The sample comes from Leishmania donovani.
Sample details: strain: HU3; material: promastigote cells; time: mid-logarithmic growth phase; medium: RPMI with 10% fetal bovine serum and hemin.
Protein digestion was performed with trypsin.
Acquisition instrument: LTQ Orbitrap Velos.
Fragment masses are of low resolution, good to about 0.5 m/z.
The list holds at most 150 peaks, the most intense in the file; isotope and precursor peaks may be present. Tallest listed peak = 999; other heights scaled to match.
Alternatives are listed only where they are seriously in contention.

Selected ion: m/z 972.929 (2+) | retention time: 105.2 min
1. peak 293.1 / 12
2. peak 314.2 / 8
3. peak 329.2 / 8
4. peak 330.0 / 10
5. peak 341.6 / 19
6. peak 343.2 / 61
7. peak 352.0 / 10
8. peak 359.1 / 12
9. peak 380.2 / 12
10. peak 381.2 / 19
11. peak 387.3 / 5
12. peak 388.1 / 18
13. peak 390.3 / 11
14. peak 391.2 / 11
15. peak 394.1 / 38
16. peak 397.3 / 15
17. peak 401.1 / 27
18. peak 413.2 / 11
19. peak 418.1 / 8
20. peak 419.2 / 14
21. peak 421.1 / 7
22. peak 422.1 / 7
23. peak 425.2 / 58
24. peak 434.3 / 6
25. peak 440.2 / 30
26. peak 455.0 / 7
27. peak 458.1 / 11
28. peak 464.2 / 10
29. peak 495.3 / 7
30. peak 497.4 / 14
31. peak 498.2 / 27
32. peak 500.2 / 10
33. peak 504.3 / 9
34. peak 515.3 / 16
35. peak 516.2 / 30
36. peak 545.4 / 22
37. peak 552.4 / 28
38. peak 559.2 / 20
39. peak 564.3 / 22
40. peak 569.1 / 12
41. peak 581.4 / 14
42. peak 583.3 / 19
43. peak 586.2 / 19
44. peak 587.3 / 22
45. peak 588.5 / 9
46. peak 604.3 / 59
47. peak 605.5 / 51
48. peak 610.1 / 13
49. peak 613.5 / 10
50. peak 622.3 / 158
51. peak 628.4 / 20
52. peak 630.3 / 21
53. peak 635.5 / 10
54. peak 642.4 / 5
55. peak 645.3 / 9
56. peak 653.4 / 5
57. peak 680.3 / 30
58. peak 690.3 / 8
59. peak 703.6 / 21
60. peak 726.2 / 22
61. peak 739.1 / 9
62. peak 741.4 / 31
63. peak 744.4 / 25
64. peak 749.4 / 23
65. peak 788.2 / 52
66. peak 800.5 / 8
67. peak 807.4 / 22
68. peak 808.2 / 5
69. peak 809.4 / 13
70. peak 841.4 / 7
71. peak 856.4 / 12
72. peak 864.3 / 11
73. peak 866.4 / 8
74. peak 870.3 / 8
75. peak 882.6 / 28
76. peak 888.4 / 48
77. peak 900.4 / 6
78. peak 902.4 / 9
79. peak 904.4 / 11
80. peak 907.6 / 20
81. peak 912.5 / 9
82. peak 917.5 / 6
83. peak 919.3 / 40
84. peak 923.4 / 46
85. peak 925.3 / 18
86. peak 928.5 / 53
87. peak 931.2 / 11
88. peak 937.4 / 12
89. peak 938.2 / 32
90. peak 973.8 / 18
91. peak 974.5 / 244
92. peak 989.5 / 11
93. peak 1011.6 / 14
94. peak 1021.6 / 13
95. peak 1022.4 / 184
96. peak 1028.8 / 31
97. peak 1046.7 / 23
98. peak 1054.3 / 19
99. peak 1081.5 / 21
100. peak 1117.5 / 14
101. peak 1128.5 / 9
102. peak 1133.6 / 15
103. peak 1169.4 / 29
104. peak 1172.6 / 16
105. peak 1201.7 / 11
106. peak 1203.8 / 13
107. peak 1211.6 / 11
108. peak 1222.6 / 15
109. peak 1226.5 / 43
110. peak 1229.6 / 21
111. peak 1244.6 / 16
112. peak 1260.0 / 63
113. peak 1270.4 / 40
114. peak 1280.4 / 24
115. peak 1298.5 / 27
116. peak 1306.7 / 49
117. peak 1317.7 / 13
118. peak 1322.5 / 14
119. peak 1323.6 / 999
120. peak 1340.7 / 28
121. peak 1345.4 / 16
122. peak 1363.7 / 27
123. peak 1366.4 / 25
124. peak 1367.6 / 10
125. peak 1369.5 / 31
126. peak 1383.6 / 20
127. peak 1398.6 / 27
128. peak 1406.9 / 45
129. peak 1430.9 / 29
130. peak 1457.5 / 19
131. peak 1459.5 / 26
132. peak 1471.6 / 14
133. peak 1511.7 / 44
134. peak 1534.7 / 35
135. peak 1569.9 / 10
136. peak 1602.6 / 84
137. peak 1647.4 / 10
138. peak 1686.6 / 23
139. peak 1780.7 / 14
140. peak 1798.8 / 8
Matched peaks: 343.2 is y3+ +PAR, 630.3 is y6+ +DTA, 744.4 is y7+ +N, 1022.4 is y9+ +DY, 1169.4 is y10+ +F, 1226.5 is y11+ +G, 1323.6 is y12+ +P, 622.3 is b6+, 923.4 is b9+ +PGF, 1602.6 is b15+, 498.2 is y5-NH3+, 604.3 is b6-H2O+, 1298.5 is b12-NH3+
Sequence: SDFSGQPGFDYNDTAPAR - 99%
Modified residues: none
Theoretical neutral mass: 1943.8286 Da
Backbone bonds with an ion: 7 of 17
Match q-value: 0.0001